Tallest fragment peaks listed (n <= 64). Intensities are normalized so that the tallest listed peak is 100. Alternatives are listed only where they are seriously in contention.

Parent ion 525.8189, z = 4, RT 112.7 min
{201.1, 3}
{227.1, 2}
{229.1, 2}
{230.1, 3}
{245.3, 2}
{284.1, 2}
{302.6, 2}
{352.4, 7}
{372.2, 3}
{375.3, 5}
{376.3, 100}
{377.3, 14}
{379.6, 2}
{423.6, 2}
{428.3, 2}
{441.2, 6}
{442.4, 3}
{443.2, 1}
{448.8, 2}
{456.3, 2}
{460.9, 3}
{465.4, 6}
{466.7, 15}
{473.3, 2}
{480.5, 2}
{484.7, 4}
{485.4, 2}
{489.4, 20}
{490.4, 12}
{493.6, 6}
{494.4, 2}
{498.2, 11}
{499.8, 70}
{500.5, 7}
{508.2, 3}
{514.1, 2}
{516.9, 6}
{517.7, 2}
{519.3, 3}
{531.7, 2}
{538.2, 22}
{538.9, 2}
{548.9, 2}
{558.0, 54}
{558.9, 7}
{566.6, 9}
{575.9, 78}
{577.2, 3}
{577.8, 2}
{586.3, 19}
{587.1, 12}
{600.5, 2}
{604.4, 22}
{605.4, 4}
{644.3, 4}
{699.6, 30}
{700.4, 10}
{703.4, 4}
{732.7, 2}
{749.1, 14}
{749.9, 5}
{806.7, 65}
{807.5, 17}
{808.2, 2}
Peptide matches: {"(tmt)-LEGDLK(tmt)GPEVDIK(tmt)": "95%"}
Modifications: a TMT 6/10/11-plex tag on the N-terminus, a TMT 6/10/11-plex tag on K6 and a TMT 6/10/11-plex tag on K13; Theoretical neutral mass: 2099.2447 Da; Precursor error: +0.9 ppm; Protein match: Neuroblast differentiation-associated protein AHNAK (AHNAK, Q09666); Taxon: Homo sapiens; Measured neutral mass: 2099.246 Da; Residues whose order the peaks leave open: L1-D4, L5-K6, P8-E9
Assignments: 376.3 (y1); 489.4 (y2); 604.4 (y3); 703.4 (y4); 465.4 (y6 2+); 644.3 (b4); 558.0 (b6 2+); 699.6 (b9 2+); 749.1 (b10 2+); 806.7 (b11 2+); 586.3 (b7 2+ or y3-H2O); 377.3 (y1 13C); 605.4 (y3 13C)

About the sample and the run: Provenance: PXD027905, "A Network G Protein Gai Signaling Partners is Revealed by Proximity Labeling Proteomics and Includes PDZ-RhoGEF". The analysed material came from Homo sapiens. Peptides were produced with trypsin as the protease. Run on Orbitrap Fusion, fragmented with CID. Fragment tolerance: 0.5 m/z.